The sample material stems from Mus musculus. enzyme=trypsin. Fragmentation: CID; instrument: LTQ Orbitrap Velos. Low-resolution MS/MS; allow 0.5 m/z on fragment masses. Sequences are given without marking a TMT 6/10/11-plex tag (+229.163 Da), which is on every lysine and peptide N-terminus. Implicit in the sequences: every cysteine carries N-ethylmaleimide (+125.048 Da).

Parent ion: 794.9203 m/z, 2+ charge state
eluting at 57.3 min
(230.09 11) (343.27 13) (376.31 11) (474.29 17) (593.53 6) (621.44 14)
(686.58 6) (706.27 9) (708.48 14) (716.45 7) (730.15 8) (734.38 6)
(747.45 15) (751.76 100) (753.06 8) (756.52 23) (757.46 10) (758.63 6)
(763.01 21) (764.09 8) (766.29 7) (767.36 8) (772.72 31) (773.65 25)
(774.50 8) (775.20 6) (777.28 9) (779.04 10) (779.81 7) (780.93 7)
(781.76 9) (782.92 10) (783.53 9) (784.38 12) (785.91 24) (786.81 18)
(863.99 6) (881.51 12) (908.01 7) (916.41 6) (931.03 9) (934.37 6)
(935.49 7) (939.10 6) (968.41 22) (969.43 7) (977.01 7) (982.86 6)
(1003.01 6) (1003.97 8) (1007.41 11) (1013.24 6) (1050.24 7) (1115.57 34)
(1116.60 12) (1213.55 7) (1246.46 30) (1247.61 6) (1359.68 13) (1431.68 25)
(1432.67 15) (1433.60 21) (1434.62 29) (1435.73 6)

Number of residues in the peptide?
8 residues in total.

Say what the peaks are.
376.31 y1, 767.36 y3, 881.51 y4, 968.41 y5, 1115.57 y6, 1246.46 y7, 343.27 b1, 474.29 b2, 621.44 b3, 708.48 b4, 1213.55 b7, 593.53 a3, 785.91 precursor-H2O++, 969.43 y5 isotope, 1116.60 y6 isotope, 1247.61 y7 isotope

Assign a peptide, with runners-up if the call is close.
LMFSNCYK 0.99

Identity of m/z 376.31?
m/z 376.31: y1, the last residue (K), charge 1+.